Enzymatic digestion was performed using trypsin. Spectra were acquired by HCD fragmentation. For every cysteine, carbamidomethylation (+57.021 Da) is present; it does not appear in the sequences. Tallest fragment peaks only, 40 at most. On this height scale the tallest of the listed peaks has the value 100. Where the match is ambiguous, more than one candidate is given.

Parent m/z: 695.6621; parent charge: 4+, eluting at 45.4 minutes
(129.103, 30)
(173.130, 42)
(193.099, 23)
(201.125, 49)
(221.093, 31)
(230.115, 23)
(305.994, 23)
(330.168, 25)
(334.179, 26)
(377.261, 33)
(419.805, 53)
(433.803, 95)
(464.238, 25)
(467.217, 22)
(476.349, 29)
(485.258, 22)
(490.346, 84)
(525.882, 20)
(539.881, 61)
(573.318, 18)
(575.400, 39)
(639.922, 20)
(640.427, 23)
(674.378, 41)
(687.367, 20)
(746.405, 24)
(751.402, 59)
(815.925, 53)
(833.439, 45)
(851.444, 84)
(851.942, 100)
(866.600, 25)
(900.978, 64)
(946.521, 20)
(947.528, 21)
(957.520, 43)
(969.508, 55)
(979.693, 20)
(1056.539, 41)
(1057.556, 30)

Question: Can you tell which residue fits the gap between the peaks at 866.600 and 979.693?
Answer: It works out to 113.093, which fits leucine or isoleucine (L/I) (residue mass 113.084).

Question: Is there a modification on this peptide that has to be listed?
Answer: No modification to report.

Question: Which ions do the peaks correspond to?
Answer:
m/z 464.238: y4
m/z 674.378: y6
m/z 573.318: y10^2
m/z 687.367: y12^2
m/z 751.402: y14^2
m/z 815.925: y15^2
m/z 851.444: y16^2
m/z 900.978: y17^2
m/z 957.520: y18^2
m/z 129.103: b2^2
m/z 640.427: b5
m/z 377.261: b6^2
m/z 866.600: b7
m/z 433.803: b7^2
m/z 979.693: b8
m/z 490.346: b8^2
m/z 539.881: b9^2
m/z 575.400: b10^2
m/z 639.922: b11^2
m/z 230.115: int. TQ
m/z 330.168: int. IDT
m/z 851.942: y16^2 13C

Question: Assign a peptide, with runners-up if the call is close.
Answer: KKRLNIIIVAEGAIDTQNKPITSEK
ID confidence: high

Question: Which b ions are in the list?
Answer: b2, b5, b6, b7, b8, b9, b10 and b11.

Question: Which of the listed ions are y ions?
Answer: y4, y6, y10, y12, y14, y15, y16, y17 and y18.

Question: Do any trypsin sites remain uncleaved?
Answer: The count is 3, after K1, K2 and R3.